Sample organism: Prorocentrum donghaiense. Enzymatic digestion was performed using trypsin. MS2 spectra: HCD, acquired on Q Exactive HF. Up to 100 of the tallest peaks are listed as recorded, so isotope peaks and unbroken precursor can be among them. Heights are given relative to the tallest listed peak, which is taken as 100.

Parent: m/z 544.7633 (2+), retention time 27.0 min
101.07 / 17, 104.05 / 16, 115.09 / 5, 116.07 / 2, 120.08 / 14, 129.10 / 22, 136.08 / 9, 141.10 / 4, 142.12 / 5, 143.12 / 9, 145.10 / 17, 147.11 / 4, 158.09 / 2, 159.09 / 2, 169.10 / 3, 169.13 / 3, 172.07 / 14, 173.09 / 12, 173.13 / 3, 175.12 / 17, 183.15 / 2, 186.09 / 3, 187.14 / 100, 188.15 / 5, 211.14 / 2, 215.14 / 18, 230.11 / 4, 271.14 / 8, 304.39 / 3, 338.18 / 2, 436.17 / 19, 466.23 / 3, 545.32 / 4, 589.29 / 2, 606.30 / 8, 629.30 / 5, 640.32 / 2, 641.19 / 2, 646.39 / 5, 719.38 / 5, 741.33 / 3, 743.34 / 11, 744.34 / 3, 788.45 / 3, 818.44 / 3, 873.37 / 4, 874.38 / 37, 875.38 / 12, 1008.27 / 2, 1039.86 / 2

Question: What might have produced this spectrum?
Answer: TIMNYQYR
How sure: 99%
Other contenders: n/a

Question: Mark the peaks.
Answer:
175.12,y_1
338.18,y_2
466.23,y_3
629.30,y_4
743.34,y_5
874.38,y_6
215.14,b_2
158.09,y_1-NH3
187.14,a_2
101.07,imm Q
104.05,imm M
136.08,imm Y
188.15,a_2 13C
744.34,y_5 13C
875.38,y_6 13C